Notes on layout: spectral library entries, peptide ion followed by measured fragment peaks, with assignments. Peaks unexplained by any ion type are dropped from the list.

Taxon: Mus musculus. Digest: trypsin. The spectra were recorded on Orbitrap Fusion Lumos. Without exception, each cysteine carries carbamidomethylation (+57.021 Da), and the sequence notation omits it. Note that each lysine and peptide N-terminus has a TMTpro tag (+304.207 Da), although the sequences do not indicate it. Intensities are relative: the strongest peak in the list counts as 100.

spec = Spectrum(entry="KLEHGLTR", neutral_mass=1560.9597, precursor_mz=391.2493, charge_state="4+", peak_list=[
    (102.055, 8, "Imm-E"),
    (110.072, 100, "Imm-H"),
    (112.088, 3, "Imm-R-NH3"),
    (143.118, 5, "int(GL-CO)"),
    (158.093, 5, "y1-NH3"),
    (171.114, 3, "int(GL)"),
    (175.120, 17, "y1"),
    (195.089, 4, "int(HG)"),
    (259.142, 10, "y2-NH3"),
    (276.168, 7, "y2"),
    (292.171, 10, "y5^2"),
    (305.216, 16, "whole tag"),
    (369.264, 26, "b1^2"),
    (389.249, 6, "y3"),
    (425.807, 13, "b2^2"),
    (429.249, 3, "y4-NH3"),
    (446.274, 51, "y4"),
    (490.328, 24, "b3^2"),
    (583.325, 17, "y5"),
    (694.369, 4, "y6-H2O"),
    (695.357, 2, "y6-NH3"),
    (712.376, 9, "y6"),
    (825.465, 12, "y7")
])
Match confidence: 0.99

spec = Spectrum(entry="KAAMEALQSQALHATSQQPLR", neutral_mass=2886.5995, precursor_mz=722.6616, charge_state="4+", peak_list=[
    (101.071, 24, "Imm-Q"),
    (110.072, 100, "Imm-H"),
    (175.120, 23, "y1"),
    (209.105, 11, "int(HA)"),
    (305.217, 18, "whole tag"),
    (368.231, 15, "y3-NH3"),
    (369.265, 12, "b1^2"),
    (385.258, 15, "y3"),
    (404.783, 7, "b2^2"),
    (440.299, 11, "b3^2"),
    (505.826, 17, "b4^2"),
    (519.272, 15, "y9^2"),
    (570.344, 47, "b5^2"),
    (605.861, 100, "b6^2"),
    (662.404, 54, "b7^2"),
    (726.432, 29, "b8^2"),
    (728.406, 15, "y6"),
    (760.947, 11, "b9-H2O^2"),
    (769.956, 19, "b9^2"),
    (824.976, 11, "b10-H2O^2"),
    (829.457, 46, "y7"),
    (833.977, 14, "b10^2"),
    (869.498, 12, "b11^2"),
    (900.492, 81, "y8"),
    (1020.538, 8, "y9-NH3"),
    (1037.555, 48, "y9"),
    (1150.646, 18, "y10"),
    (1221.674, 14, "y11")
])
Match confidence: 0.99